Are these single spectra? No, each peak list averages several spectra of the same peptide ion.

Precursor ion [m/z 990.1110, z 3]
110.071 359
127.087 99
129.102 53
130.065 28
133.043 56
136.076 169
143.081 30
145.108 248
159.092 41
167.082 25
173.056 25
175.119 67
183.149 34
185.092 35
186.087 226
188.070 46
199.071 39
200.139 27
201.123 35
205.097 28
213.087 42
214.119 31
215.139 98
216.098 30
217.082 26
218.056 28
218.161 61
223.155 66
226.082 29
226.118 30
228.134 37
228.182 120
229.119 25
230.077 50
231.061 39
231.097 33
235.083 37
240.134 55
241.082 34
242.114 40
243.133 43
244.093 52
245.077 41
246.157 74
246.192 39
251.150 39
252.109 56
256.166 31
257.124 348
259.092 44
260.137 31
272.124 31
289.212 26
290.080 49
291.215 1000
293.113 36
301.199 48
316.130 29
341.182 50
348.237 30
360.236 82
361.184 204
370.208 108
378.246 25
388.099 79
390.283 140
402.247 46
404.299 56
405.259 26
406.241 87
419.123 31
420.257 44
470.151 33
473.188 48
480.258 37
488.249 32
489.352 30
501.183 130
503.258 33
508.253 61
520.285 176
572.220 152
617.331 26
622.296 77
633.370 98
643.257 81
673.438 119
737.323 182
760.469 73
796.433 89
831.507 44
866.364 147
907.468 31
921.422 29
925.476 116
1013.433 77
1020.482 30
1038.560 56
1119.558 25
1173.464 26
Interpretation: [+144.1021]-TDFNDEFC[+57.0215]EETFNHIEYINDK[+144.1021], 99%
PTMs: an iTRAQ 4-plex tag on the N-terminus, carbamidomethylation on C8 and an iTRAQ 4-plex tag on K21 | Formula: C125[13C]6H186N30[15N]2O45S | Monoisotopic mass: 2967.3113 Da | Matched intensity: 55% | Residues whose order the peaks leave open: E9-H14
Peak assignments: 291.215 is y1; 406.241 is y2; 520.285 is y3; 633.370 is y4; 796.433 is y5; 925.476 is y6; 1038.560 is y7; 246.157 is b1; 361.184 is b2; 508.253 is b3; 622.296 is b4; 737.323 is b5; 866.364 is b6; 1013.433 is b7; 1173.464 is b8; 503.258 is y3-NH3; 907.468 is y6-H2O; 218.161 is a1; 480.258 is a3; 200.139 is int IN-CO; 213.087 is int ET-H2O; 215.139 is int IE-CO; 217.082 is int DE-CO; 223.155 is int HI-CO; 228.134 is int IN; 230.077 is int ND; 231.097 is int ET; 241.082 is int EE-H2O; 243.133 is int IE; 245.077 is int DE; 251.150 is int HI; 252.109 is int NH; 259.092 is int EE; 290.080 is int C[+57.0215]E; 293.113 is int EY; 419.123 is int C[+57.0215]EE; 110.071 is H immonium; 133.043 is C(cam) immonium; 136.076 is Y immonium; 145.108 is intact tag

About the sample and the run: The analysed material came from Plasmodium falciparum. Frag. method: HCD.